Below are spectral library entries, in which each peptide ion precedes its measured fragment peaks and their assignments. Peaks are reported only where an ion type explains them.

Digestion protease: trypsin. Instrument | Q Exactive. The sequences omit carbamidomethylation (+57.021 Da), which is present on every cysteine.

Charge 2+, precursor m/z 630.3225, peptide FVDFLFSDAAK
ion at 120.0813, 100 = F immonium
ion at 129.1025, 4 = y1-H2O
ion at 147.1127, 4 = y1
ion at 218.1504, 3 = y2
ion at 219.1497, 42 = a2
ion at 235.1082, 6 = int. FS
ion at 247.1440, 4 = b2
ion at 263.1029, 10 = int. DF
ion at 289.1870, 6 = y3
ion at 350.1337, 4 = int. FSD
ion at 362.1719, 8 = b3
ion at 376.1870, 6 = int. DFL
ion at 404.2140, 6 = y4
ion at 491.2455, 5 = y5
ion at 638.3110, 13 = y6
ion at 1013.4985, 4 = y9
Match confidence: 0.99

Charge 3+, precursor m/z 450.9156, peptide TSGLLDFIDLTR
ion at 120.0813, 99 = F immonium
ion at 143.1185, 7 = int. GL-CO
ion at 158.0930, 6 = y1-NH3
ion at 171.0767, 5 = b2-H2O
ion at 171.1129, 5 = int. GL
ion at 175.1187, 32 = y1
ion at 201.1234, 17 = int. LD-CO
ion at 228.0991, 23 = b3-H2O
ion at 229.1193, 7 = int. LD
ion at 246.1080, 16 = b3
ion at 258.1451, 5 = int. SGL
ion at 261.1610, 3 = int. FI
ion at 276.1676, 10 = y2
ion at 359.1907, 6 = b4
ion at 389.2527, 48 = y3
ion at 487.2491, 5 = y4-NH3
ion at 504.2790, 100 = y4
ion at 617.3600, 20 = y5
Match confidence: 0.99

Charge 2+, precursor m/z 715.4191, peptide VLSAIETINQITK
ion at 129.1027, 23 = y1-H2O
ion at 147.1132, 18 = y1
ion at 157.1339, 10 = int. AI-CO
ion at 159.0766, 8 = int. SA
ion at 183.1130, 9 = int. LS-H2O
ion at 185.1303, 6 = int. AI
ion at 185.1656, 100 = a2
ion at 197.1291, 8 = int. TI-H2O
ion at 201.1242, 16 = int. LS
ion at 213.1605, 55 = b2
ion at 215.1396, 19 = int. TI
ion at 228.1342, 5 = int. IN
ion at 243.1087, 25 = int. NQ
ion at 243.1339, 11 = int. IE
ion at 248.1610, 20 = y2
ion at 254.1503, 17 = int. LSA-H2O
ion at 272.1608, 21 = int. LSA
ion at 282.1815, 30 = b3-H2O
ion at 300.1924, 19 = b3
ion at 326.1720, 10 = int. IET-H2O
ion at 344.1834, 7 = int. IET
ion at 353.2185, 21 = b4-H2O
ion at 356.1929, 15 = int. INQ
ion at 361.2449, 9 = y3
ion at 371.2307, 10 = b4
ion at 457.2411, 18 = int. TINQ
ion at 472.2814, 6 = y4-NH3
ion at 489.3055, 10 = y4
ion at 603.3477, 24 = y5
ion at 817.4794, 37 = y7
ion at 928.5162, 8 = y8-H2O
ion at 946.5245, 45 = y8
ion at 1059.6056, 19 = y9
ion at 1130.6392, 7 = y10
ion at 1217.6775, 27 = y11
Match confidence: 0.99

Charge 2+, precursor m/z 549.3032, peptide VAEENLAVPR
ion at 102.0558, 30 = E immonium
ion at 112.0876, 6 = R-NH3 immonium
ion at 143.1184, 81 = a2
ion at 158.0929, 8 = y1-NH3
ion at 171.1132, 78 = b2
ion at 173.0928, 20 = int. AE-CO
ion at 175.1195, 44 = y1
ion at 200.1396, 9 = int. NL-CO
ion at 201.0874, 29 = int. AE
ion at 226.0824, 7 = int. EN-H2O
ion at 228.1347, 15 = int. NL
ion at 231.0981, 9 = int. EE-CO
ion at 241.0817, 14 = int. EE-H2O
ion at 244.0930, 9 = int. EN
ion at 255.1457, 56 = y2-NH3
ion at 259.0927, 13 = int. EE
ion at 272.1724, 99 = y2
ion at 299.1722, 12 = int. NLA
ion at 300.1542, 11 = b3
ion at 330.1293, 8 = int. AEE
ion at 339.1668, 8 = int. ENL-H2O
ion at 355.1252, 21 = int. EEN-H2O
ion at 357.1774, 6 = int. ENL
ion at 371.2417, 45 = y3
ion at 373.1358, 9 = int. EEN
ion at 442.2781, 100 = y4
ion at 555.3632, 34 = y5
ion at 652.3740, 8 = y6-NH3
ion at 669.4055, 81 = y6
ion at 780.4365, 7 = y7-H2O
ion at 798.4496, 84 = y7
ion at 927.4912, 90 = y8
ion at 998.5282, 62 = y9
Match confidence: 0.99